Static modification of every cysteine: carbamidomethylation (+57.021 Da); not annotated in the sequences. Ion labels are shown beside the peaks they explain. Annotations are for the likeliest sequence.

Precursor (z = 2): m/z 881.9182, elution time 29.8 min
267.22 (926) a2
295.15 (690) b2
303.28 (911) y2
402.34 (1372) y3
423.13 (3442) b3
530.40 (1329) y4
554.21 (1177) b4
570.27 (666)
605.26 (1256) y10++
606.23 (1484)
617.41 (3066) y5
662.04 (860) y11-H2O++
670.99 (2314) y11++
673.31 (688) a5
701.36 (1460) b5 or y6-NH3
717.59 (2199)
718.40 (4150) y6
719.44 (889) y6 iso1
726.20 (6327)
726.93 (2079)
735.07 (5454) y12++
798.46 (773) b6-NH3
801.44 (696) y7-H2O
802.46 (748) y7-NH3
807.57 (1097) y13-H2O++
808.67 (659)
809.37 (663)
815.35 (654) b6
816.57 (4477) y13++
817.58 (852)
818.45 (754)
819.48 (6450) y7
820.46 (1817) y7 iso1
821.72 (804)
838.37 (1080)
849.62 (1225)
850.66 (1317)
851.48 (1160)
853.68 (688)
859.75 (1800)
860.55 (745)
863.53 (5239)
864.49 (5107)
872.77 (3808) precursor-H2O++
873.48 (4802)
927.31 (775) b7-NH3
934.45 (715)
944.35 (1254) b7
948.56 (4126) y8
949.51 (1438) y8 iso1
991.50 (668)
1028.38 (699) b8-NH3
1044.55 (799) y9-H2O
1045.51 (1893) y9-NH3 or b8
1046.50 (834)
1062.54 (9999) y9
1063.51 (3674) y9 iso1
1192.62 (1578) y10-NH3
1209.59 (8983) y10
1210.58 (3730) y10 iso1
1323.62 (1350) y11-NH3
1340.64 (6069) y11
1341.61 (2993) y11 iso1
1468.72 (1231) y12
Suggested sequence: MYQMFNETTSQVRK
How sure: 99%
Bonds covered: 12 of 13; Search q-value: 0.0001; Order taken from the database: R13-K14

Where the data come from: The sample: run type: standard; material: synthetic tryptic peptide pool. Fragmentation: CID; instrument: Orbitrap Fusion ETD. Expect fragment mass errors of up to 0.5 m/z. No biological sample was used; the peptides were synthesised.